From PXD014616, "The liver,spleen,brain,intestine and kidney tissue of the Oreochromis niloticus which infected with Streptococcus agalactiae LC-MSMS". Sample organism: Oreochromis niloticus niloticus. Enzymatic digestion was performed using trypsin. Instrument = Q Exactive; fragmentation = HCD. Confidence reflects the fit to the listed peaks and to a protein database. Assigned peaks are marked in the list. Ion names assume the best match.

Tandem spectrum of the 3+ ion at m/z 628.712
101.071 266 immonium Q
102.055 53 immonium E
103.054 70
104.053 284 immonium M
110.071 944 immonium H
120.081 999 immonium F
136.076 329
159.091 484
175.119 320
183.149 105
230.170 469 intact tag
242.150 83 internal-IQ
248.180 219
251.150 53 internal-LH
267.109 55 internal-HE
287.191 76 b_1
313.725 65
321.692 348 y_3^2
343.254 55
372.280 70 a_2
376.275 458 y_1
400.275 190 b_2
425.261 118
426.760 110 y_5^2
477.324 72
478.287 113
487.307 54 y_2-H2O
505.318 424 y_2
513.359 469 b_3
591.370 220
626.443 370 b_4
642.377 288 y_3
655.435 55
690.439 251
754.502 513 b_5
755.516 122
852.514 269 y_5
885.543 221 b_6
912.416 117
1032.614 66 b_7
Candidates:
#1 (+229.16)-GILIQMFPLHEK(+229.16), probability 99%
Modifications: a TMT 6/10/11-plex tag on the N-terminus and a TMT 6/10/11-plex tag on K12
Calculated monoisotopic mass: 1883.1109 Da
Intensity explained: 72%
Bonds covered: 10 of 11
Source protein: Anoctamin (ANO10, A0A669ETT8)
Residues: 164-175
Order taken from the database: P8-L9
Likely co-fragmented peptide: (+229.16)-TFLVWVNEEDHLR, 3+, precursor 629.67. Ions: y_1 175.119, y_3 425.261, b_2 478.287, b_3 591.370, b_4 690.439, y_7 912.416